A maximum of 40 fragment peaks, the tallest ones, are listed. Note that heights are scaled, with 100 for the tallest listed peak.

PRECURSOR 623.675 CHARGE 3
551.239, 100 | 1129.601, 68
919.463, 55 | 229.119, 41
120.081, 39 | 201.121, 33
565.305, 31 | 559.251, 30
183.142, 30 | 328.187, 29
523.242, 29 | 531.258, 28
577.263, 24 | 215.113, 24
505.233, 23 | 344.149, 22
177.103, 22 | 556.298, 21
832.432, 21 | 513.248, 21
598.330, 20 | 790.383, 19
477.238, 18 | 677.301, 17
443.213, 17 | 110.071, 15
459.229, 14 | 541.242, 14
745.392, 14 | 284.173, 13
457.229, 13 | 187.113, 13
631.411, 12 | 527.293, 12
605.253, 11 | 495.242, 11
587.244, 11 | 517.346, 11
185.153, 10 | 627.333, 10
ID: IDIDVLAPLSSFAATAHK
Estimated confidence: 0.99
Other candidates: none close
Calculated mass: 1868.0044 Da
Matched intensity: 44%
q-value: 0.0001
Precursor neutral mass: 1868.003 Da
Residues the ladder does not order: I1-D2, I3-D4, L6-A7, P8-L9, S11-F12, A14-A16, H17-K18
Labelled peaks:
- immonium H, 110.071
- immonium F, 120.081
- a2, 201.121
- b2, 229.119
- y2, 284.173
- internal IDV, 328.187
- internal DIDV, 443.213
- b4, 457.229
- y5, 527.293
- b5, 556.298
- y11 2+, 565.305
- y6, 598.330
- y8, 832.432
- y9, 919.463
- y11, 1129.601

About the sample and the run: The sample was digested using trypsin.